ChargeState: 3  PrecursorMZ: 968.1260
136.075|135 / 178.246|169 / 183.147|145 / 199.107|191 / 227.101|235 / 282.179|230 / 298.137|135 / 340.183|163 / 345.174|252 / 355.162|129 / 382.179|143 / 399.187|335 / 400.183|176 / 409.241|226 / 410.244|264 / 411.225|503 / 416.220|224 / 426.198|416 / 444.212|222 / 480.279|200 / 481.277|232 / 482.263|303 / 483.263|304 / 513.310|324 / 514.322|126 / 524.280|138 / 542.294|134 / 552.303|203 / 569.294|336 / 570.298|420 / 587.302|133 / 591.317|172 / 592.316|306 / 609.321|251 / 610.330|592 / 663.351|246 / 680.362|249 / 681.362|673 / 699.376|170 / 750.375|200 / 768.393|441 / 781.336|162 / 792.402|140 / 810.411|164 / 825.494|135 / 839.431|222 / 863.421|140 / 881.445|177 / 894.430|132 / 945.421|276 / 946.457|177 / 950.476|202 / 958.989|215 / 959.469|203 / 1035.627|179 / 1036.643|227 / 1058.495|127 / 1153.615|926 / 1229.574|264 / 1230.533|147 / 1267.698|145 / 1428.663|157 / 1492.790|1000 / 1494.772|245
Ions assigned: 945.421 -> y9, 1058.495 -> y10 +I, 1229.574 -> y12 +GN, 1428.663 -> y14 +AQ, 959.469 -> y18 2+, 382.179 -> b3 +YAF, 136.075 -> imm Y
Peptide: YAFSALFANDNLFAQGNIDN[Ammonia-loss]DLSVSGR
Match confidence: 35%
Close rivals: other, 65%

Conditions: Experimental condition: organism: Saccharomyces cerevisiae. Protease for the digest: trypsin. The fragmentation method was HCD.